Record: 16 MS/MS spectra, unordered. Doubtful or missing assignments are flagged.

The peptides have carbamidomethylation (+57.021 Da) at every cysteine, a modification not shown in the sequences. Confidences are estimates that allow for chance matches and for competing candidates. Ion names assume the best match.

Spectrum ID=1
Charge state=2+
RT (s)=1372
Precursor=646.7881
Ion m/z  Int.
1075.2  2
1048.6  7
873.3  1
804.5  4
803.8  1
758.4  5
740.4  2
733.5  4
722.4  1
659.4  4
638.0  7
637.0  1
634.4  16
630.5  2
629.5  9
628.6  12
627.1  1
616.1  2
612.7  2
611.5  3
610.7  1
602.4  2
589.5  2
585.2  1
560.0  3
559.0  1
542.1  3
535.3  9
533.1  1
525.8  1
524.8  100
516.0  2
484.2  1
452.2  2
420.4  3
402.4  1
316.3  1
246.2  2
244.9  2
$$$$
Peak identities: no assignments
Best candidate: no confident match

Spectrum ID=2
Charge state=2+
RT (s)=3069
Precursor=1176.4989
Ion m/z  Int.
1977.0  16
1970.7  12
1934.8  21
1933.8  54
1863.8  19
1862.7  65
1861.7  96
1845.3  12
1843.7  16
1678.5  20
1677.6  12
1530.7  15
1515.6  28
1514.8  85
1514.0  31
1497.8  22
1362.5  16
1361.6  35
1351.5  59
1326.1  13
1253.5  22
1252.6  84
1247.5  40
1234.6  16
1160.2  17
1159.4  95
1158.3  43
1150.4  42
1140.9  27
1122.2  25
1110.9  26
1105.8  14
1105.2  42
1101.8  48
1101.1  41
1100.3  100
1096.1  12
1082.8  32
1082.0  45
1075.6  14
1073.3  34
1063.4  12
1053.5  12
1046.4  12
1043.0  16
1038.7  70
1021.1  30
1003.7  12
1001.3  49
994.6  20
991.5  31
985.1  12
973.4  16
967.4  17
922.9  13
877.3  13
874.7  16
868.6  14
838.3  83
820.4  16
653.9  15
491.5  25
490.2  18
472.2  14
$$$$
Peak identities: y6 490.2, y9 +CNI 877.3, y10 +N 991.5, y12 +FN 1252.6, y13 +V 1351.5, y14 +Y 1514.8, y15 +Y 1677.6, y17 +PS 1861.7, b8 838.3, b9 +Y 1001.3, b10 +V 1100.3, b11 +F 1247.5, b12 +N 1361.6, b17 1933.8, y6-H2O 472.2, y12-H2O 1234.6, y17-H2O 1843.7, b8-H2O 820.4, a9 or y10-H2O 973.4, b10 isotope 1101.1, y12 isotope 1253.5, b12 isotope 1362.5, y14 isotope 1515.6, b17 isotope 1934.8
Best candidate: DSSSNPSYYVFNNCNIAAASGN, probability 90%
Mass error: +3.1 ppm
Specificity: one end was not made by the enzyme
Residues the ladder does not order: D1-N5, P6-S7, C14-I16, A18-N22

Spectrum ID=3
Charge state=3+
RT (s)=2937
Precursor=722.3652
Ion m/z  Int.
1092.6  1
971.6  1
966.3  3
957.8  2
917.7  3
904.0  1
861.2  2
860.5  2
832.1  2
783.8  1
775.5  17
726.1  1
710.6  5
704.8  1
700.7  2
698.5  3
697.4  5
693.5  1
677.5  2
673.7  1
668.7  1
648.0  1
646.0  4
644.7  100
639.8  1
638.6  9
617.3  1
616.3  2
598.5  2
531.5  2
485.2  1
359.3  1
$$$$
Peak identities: y5 531.5, y15++ 775.5, y18++ +NGL 917.7, y19++ +P 966.3, y19+++ 644.7, y19-H2O+++ 638.6, b7-H2O 697.4
Best candidate: FSPNGLVPPAITGMHN(deam)GDAIR, probability 95%
Mass error: +0.1 ppm
Residues the ladder does not order: F1-S2, N4-L6, V7-N16, G17-R21

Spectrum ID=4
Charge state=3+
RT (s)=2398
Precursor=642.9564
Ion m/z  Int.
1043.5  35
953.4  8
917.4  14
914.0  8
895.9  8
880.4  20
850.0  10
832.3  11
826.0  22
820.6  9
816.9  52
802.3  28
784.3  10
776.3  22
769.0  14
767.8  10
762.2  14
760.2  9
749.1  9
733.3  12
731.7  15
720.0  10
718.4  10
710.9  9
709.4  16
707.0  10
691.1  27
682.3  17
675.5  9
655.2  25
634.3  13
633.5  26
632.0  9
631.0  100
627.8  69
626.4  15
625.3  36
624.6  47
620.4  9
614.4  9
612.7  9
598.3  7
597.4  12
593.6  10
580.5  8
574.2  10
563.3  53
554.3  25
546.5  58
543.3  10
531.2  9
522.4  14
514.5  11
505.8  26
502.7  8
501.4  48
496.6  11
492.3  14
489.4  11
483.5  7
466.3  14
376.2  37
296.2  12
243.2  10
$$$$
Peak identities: y3 +NSR 376.2, y4 +L 489.4, y7 +DTG 762.2, y9++ +TM(ox) 505.8, y10++ +D 563.3, y12++ +YF 718.4, y13++ +T 769.0, y14++ +N 826.0, b4 492.3, b6 +YF 802.3, b7 +D 917.4, b12++ 720.0, b13++ +L 776.3, y11-H2O++ 627.8, y14-H2O++ 816.9, b6-H2O 784.3, b9-H2O++ 574.2, b12-H2O++ 710.9
Best candidate: IYNTYFDTM(ox)DTGLNSR, probability 99%
Mass error: +0.4 ppm
Specificity: one end was not made by the enzyme
Residues the ladder does not order: I1-Y2, Y5-F6, T8-M9, D10-G12, N14-R16

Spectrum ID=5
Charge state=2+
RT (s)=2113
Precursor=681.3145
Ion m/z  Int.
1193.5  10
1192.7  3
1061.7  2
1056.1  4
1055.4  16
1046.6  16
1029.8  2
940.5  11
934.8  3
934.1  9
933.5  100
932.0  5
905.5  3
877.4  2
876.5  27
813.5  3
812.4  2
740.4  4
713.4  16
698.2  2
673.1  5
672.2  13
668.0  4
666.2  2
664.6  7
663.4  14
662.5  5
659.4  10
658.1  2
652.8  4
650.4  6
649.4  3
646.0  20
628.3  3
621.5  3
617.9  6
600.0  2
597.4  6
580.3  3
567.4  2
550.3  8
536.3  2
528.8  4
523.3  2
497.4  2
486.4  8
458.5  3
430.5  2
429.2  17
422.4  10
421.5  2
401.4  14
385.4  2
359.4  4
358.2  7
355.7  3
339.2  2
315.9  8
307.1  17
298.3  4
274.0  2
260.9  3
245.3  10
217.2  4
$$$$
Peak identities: y2 +CK 307.1, y3 +N(deam) 422.4, y4 +Q 550.3, y5 +Y 713.4, y6 +Y 876.5, y7 +G 933.5, y8 +I 1046.6, y9 +F 1193.5, y9++ 597.4, y10++ +P 646.0, b4 429.2, b5 +G 486.4, b6 +Y 649.4, b7 +Y 812.4, b8 +Q 940.5, b9 +N(deam) 1055.4, b3-H2O 298.3, a4 401.4, p-H2O++ 672.2, y6 isotope 877.4
Best candidate: APFIGYYQN(deam)CK, probability 98%
Mass error: +1.7 ppm
Residues the ladder does not order: C10-K11

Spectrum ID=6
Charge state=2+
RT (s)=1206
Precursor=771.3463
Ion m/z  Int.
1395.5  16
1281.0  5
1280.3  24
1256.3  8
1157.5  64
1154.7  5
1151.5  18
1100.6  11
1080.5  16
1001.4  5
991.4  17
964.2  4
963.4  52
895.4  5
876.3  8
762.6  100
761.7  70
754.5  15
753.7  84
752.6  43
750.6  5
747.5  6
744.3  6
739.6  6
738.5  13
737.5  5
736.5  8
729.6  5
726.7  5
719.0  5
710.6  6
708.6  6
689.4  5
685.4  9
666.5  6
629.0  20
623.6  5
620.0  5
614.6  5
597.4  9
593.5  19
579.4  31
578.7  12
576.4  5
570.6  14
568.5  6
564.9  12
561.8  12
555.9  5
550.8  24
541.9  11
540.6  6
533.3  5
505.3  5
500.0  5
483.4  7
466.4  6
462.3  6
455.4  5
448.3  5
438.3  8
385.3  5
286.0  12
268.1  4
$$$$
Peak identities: y4 462.3, y5 +A 533.3, y8 +DNN 876.3, y9 +S 963.4, y10 +H 1100.6, y10++ 550.8, y11 +G 1157.5, y12++ +V 629.0, y13++ +L 685.4, b3 +(fo)-GSL 286.0, b4 +V 385.3, b7 +GHS 666.5, b9 +DN 895.4, b11 +NA 1080.5, b12 +A 1151.5, b13 +E 1280.3, b14 +D 1395.5, y7-NH3 744.3, y10-H2O++ 541.9, b3-H2O 268.1, b10-H2O 991.4, b6 or y11++ 579.4, p-H2O++ 762.6
Best candidate: (fo)-GSLVGHSDNNAAEDK, probability 80%

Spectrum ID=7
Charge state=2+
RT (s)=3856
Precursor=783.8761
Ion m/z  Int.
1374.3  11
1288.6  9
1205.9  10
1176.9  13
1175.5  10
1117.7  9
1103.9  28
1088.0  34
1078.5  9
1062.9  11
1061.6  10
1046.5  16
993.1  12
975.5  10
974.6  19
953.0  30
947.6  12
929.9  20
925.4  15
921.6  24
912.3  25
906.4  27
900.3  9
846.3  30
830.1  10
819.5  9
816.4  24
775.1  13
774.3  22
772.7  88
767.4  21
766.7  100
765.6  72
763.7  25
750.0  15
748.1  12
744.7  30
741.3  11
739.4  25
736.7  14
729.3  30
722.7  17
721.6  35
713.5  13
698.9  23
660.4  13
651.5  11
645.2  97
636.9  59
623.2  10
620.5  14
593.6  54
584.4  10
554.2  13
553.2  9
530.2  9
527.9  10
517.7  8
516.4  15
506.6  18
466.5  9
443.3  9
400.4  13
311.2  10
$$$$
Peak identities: y3 +LW(diox)R 506.6, y4 +S 593.6, y5 +Q 721.6, y7 +LL 947.6, y8 +D 1062.9, y10++ +PE 645.2, b5 620.5, b8 +LLQ 974.6, b9 +S 1061.6, y5 isotope 722.7, b8 isotope 975.5
Best candidate: YDPEDLLQSLW(diox)R, probability 85%
Mass error: +0.9 ppm
Residues the ladder does not order: Y1-D2, P3-E4, L10-R12

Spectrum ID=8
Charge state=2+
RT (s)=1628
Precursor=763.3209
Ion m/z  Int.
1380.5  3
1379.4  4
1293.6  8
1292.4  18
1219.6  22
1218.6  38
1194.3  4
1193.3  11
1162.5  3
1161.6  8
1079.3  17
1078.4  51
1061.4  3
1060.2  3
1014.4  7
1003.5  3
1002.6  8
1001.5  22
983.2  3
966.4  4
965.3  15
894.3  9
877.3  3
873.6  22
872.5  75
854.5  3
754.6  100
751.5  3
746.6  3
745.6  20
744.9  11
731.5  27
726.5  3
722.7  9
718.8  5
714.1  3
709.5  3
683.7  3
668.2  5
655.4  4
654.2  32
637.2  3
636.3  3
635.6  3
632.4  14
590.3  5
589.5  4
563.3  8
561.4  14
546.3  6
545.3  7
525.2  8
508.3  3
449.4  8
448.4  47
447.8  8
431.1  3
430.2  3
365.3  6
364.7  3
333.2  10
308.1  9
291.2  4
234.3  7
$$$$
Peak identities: y2 +SK 234.3, y3 +V 333.2, y4 +D 448.4, y5 +I 561.4, y6 +A 632.4, y8 +PE(me) 872.5, y9 +E 1001.5, y10 +C 1161.6, y11 +G 1218.6, b2 +CM(ox) 308.1, b4 +GC 525.2, b5 +E 654.2, b7 +PE(me) 894.3, b8 +A 965.3, b9 +I 1078.4, b11 +DV 1292.4, b12 +S 1379.4, y4-H2O 430.2, y4-NH3 431.1, y8-H2O 854.5, b5-H2O 636.3, b5-NH3 637.2, b7-NH3 877.3, b9-NH3 1061.4, p-H2O++ 754.6, y4 isotope 449.4, y8 isotope 873.6, b8 isotope 966.4, y9 isotope 1002.6, b9 isotope 1079.3, y10 isotope 1162.5, y11 isotope 1219.6, b11 isotope 1293.6, b12 isotope 1380.5
Best candidate: CM(ox)GCEPE(me)AIDVSK, probability 90%
Mass error: +0.9 ppm
Residues the ladder does not order: C1-M2, P6-E7

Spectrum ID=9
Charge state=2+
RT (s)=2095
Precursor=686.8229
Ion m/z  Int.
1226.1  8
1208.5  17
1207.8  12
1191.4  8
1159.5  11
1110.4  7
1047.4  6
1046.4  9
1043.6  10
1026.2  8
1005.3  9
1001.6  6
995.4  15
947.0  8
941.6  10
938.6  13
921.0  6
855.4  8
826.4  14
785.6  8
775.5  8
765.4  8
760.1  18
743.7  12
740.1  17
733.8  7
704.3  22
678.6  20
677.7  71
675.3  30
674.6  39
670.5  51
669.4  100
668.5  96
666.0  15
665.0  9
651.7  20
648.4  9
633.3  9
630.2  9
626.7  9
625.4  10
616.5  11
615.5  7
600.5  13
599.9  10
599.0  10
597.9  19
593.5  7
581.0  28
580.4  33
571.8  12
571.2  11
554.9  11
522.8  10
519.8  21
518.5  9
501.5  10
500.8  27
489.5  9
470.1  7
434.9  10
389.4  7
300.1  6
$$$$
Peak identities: y6 633.3, y7 +A 704.3, y8 +A 775.5, y9 +Y 938.6, y9++ 470.1, y10 +G 995.4, b4 434.9, b6 +YA 669.4, b7 +A 740.1, b8 +D 855.4, b10 +GN 1026.2, b12-H2O 1208.5, p-H2O++ 677.7, b6 isotope 670.5
Best candidate: (fo)-VSYGYAADGNSIK, probability 80%

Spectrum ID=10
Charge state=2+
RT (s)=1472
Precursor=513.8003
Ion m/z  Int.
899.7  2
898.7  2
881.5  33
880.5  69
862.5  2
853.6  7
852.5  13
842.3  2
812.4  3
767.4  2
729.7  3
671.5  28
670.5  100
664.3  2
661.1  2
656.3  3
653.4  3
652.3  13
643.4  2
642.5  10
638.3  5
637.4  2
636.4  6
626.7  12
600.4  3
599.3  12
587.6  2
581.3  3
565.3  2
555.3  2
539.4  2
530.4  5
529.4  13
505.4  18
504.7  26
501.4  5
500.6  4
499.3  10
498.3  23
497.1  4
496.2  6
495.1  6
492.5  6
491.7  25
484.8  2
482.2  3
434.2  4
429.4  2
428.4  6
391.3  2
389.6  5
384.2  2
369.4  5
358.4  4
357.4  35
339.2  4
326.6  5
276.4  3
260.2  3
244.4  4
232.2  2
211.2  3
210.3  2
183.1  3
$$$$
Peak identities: y2 +IK 260.2, y3 +P 357.4, y4 +A 428.4, y5 +T 529.4, b3 +(fo)-RIA 369.4, b4 +E 498.3, b5 +T 599.3, b6 +A 670.5, b7 +P 767.4, b8 +I 880.5, b5-H2O 581.3, b6-H2O 652.3, b8-H2O 862.5, a6 642.5, a8 852.5, p-H2O++ 504.7, y3 isotope 358.4, y4 isotope 429.4, b4 isotope 499.3, y5 isotope 530.4, b5 isotope 600.4, b6 isotope 671.5, b8 isotope 881.5
Best candidate: (fo)-RIAETAPIK, probability 80%

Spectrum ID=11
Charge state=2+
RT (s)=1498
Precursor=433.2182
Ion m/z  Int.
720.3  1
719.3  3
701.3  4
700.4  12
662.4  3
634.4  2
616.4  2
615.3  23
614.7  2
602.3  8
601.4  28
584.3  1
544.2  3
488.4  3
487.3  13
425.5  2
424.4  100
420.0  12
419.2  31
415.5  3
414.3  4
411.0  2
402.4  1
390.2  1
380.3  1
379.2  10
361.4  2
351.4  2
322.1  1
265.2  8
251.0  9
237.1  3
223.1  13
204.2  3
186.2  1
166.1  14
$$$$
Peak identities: y2 +GK 204.2, y3 +W 390.2, y4 +P 487.3, y5 +N 601.4, y6 +V 700.4, b1 +(fo)-H 166.1, b2 +V 265.2, b3 +N 379.2, b5 +PW 662.4, b6 +G 719.3, b3-H2O 361.4, a2 237.1, p-H2O++ 424.4, b3 isotope 380.3, y4 isotope 488.4, y5 isotope 602.3, b6 isotope 720.3
Best candidate: (fo)-HVNPWGK, probability 85%
Mass error: -2.8 ppm
Residues the ladder does not order: none

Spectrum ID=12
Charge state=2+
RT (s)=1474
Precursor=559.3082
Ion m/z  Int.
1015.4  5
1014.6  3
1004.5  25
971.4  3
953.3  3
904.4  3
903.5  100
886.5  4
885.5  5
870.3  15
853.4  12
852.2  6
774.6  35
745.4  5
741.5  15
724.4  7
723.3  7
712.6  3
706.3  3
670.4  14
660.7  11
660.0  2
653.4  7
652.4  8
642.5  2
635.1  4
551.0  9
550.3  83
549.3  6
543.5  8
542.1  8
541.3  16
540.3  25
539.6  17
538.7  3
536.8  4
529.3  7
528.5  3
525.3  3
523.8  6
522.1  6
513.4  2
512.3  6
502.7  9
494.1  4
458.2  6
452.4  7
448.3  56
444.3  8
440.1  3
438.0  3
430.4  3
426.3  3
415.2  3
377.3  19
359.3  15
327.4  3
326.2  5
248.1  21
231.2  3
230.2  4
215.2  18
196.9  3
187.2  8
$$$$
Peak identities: y2 +TK 248.1, y3 +E 377.3, y4 +A 448.3, y6 +VI 660.7, y7 +N 774.6, y8 +Q(deam) 903.5, y9 +T 1004.5, y9++ 502.7, b2 +IT 215.2, b4 +Q(deam)N 458.2, b6 +VI 670.4, b7 +A 741.5, b8 +E 870.3, b9 +T 971.4, y2-H2O 230.2, y3-H2O 359.3, y5-H2O 543.5, y8-H2O 885.5, b3-H2O 326.2, b5-NH3 540.3, b6-H2O 652.4, b8-NH3 853.4, a2 187.2, p-H2O++ 550.3, y8 isotope 904.4
Best candidate: ITQ(deam)NVIAETK, probability 98%
Mass error: -0.7 ppm
Residues the ladder does not order: V5-I6

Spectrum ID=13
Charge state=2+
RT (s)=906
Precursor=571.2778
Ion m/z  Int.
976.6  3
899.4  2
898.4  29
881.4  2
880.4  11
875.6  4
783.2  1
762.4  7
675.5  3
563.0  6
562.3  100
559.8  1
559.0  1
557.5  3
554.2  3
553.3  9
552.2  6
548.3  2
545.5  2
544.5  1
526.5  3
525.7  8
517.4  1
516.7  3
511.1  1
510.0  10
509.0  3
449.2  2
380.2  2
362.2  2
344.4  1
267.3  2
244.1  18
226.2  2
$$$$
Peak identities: y2 +PK 244.1, y6 675.5, y7 +S 762.4, y8 +L 875.6, y9 +T 976.6, b8 898.4, y2-H2O 226.2, b8-H2O 880.4, p-H2O++ 562.3, b8 isotope 899.4
Best candidate: (fo)-HTLSSQTDPK, probability 85%
Mass error: -0.1 ppm
Residues the ladder does not order: S5-D8, P9-K10

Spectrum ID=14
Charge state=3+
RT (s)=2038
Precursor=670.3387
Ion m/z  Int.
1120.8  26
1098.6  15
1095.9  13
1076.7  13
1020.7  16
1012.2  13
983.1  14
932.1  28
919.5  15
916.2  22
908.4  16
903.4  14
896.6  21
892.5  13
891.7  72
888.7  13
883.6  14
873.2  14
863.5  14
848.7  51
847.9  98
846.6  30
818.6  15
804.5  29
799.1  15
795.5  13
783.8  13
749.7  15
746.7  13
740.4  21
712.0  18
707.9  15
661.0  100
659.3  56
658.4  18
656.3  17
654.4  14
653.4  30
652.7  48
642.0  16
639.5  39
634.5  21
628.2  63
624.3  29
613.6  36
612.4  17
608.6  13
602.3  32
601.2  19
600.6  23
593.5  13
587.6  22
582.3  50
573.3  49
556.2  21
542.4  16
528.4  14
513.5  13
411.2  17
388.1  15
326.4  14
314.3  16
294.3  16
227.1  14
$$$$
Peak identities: y8 846.6, y12++ 712.0, y13++ +G 740.4, y14++ +Q 804.5, y15++ +S 847.9, y16++ +S 891.7, b9 863.5, b11++ +HY 582.3, b14-H2O++ 707.9, b11-H2O++ or y10++ 573.3, b18++ or y17-H2O++ 932.1
Best candidate: AGVSSQGLYHYPATITDTK, probability 99%
Mass error: +2.0 ppm
Specificity: one end was not made by the enzyme
Residues the ladder does not order: A1-V3, L8-Y9, H10-Y11, P12-K19

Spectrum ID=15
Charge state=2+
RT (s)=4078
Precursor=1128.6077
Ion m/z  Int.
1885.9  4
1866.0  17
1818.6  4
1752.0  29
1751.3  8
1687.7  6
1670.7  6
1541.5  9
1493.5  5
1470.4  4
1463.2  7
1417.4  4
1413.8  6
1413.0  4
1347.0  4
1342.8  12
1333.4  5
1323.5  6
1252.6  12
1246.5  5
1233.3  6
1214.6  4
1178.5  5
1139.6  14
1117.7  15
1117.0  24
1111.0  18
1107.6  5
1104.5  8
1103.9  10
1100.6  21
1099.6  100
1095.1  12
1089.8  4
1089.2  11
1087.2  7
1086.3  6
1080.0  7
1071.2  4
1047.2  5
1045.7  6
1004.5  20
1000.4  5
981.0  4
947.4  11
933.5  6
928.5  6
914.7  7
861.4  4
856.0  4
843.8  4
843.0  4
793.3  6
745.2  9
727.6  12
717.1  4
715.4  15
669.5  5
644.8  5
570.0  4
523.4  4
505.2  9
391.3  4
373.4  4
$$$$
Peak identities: y4 505.2, y6 +PL 715.4, y9 +AGA 914.7, y11 +PQ 1139.6, y12 +I 1252.6, y18 1866.0, b4 391.3, b9 933.5, b10 +A 1004.5, b11 +I 1117.7, b12 +P 1214.6, b13 +Q 1342.8, b14 +A 1413.8, b18 1752.0, b4-H2O 373.4, b7-H2O 745.2, b11-H2O 1099.6
Best candidate: GYGIPFQGLAIPQAGAPLPELF, probability 98%
Mass error: +0.8 ppm
Specificity: one end was not made by the enzyme
Residues the ladder does not order: G1-I4, P5-L9, G15-A16, P17-L18, P19-F22

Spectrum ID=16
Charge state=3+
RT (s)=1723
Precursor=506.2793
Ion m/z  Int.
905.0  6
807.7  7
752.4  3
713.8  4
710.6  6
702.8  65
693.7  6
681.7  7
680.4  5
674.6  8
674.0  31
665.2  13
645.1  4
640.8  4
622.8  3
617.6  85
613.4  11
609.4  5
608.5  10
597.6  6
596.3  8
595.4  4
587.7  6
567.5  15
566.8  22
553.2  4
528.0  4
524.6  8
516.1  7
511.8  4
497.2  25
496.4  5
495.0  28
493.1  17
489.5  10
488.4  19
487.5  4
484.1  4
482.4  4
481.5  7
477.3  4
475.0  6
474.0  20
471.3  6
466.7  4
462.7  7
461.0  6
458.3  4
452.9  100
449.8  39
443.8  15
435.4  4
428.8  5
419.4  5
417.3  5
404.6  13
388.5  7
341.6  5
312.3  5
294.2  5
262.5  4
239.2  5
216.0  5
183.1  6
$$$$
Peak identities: y4 524.6, y8++ 452.9, y10++ +NN 566.8, y11++ +T 617.6, y12++ +I 674.0, y12+++ 449.8, y13++ +G 702.8, y11-H2O++ 608.5, y12-H2O++ 665.2, b5-H2O 481.5, b10-H2O++ 488.4, y7++ or b8++ 404.6, b6 or b12-H2O++ 613.4
Best candidate: LGITNNPPAN(deam)HIVR, probability 95%
Mass error: +0.2 ppm
Residues the ladder does not order: P7-N10, H11-R14

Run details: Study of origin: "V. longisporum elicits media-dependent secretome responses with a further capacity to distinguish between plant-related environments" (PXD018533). The analysed material came from Verticillium longisporum. Recorded for this sample: strain: Vl43; material: culture supernatant (exoproteome); medium: simulated xylem medium; time: 4 days in test medium after 4 days pre-culture. The digesting enzyme was trypsin. Instrument and fragmentation method: LTQ Orbitrap Velos, CID. Fragment tolerance: 0.5 m/z.